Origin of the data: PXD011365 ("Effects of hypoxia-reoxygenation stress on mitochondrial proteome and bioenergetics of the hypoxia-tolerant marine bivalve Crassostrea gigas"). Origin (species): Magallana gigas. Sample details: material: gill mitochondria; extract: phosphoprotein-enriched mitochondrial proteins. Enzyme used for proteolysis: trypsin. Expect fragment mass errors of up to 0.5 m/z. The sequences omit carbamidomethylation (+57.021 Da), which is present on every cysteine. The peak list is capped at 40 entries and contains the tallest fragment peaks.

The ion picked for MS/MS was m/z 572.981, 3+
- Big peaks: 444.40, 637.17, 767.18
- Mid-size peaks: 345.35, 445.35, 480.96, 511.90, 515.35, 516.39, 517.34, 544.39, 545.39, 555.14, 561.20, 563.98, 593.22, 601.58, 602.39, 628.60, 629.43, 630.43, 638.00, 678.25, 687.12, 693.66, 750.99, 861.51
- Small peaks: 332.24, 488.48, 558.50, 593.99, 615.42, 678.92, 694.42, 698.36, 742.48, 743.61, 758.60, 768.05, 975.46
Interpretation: SPFLADKSELNAVIGR (prob. 99%)
PTMs: none
Chemical formula: C76H125N21O24
Theoretical neutral mass: 1715.9206 Da
Measured neutral mass: 1715.921 Da
Order taken from the database: S1-P2, D6-E9, I14-R16
Peak identities:
637.17 → y12++
767.18 → y14++
444.40 → y4+
693.66 → y13++
629.43 → y6+
601.58 → y11++
516.39 → b5+
515.35 → y5+
345.35 → y3+
511.90 → y14+++
687.12 → b13++
630.43 → y6+ isotope
517.34 → b5+ isotope
975.46 → b9+
332.24 → b3+
742.48 → y7+ or b7-NH3+
488.48 → b9++